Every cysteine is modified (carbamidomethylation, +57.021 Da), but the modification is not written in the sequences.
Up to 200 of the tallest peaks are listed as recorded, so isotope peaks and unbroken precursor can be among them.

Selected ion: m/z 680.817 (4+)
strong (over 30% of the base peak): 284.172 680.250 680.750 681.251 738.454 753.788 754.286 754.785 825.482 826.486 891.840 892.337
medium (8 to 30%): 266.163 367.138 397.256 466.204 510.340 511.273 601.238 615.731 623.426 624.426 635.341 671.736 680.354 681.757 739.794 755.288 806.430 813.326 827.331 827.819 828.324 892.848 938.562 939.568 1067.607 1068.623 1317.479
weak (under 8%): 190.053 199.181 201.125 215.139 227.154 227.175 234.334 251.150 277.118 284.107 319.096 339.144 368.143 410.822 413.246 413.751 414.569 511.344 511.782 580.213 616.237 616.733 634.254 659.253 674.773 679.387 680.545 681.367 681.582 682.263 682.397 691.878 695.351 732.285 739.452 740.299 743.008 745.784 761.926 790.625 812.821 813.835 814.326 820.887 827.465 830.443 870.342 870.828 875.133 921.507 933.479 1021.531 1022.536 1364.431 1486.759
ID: [Carbamyl]-DAHVCGRCCAEFFELSDLLLHK
Certainty: 99%
Modified residues: carbamylation on the N-terminus; Chemical formula: C116H178N34O36S3; Calculated mass: 2719.2305 Da; Matched intensity: 57%; Protein's organism: Homo sapiens; Neutral mass: 2719.239 Da; Order not shown by the fragments: D1-H3, C5-C9, E11-F12, H21-K22
Peak identities: 284.172 (y2); 397.256 (y3); 510.340 (y4); 623.426 (y5); 738.454 (y6); 825.482 (y7); 413.246 (y7++); 938.562 (y8); 1067.607 (y9); 367.138 (b3); 466.204 (b4); 580.213 (b9++); 615.731 (b10++); 410.822 (b10+++); 753.788 (b12++); 827.331 (b13++); 891.840 (b14++); 266.163 (y2-H2O); 671.736 (b11-NH3++); 339.144 (a3); 199.181 (internal LL-CO); 201.125 (internal LS); 227.175 (internal LL); 251.150 (internal LH); 277.118 (internal EF); 368.143 (b3 isotope); 413.751 (y7++ isotope); 511.344 (y4 isotope); 616.237 (b10++ isotope); 616.733 (b10++ 2nd isotope); 624.426 (y5 isotope); 739.452 (y6 isotope); 754.286 (b12++ isotope); 754.785 (b12++ 2nd isotope); 755.288 (b12++ 3rd isotope); 826.486 (y7 isotope); 892.337 (b14++ isotope); 939.568 (y8 isotope)

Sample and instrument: The sample under study is from Homo sapiens. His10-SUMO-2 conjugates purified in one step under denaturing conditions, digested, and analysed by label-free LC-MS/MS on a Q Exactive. Conditions of this sample: strain: U2OS; treatment: hydroxyurea; time: 2 h; extract: His10-SUMO-2 conjugate purification (denaturing). Digest: trypsin. Fragmentation was done with HCD.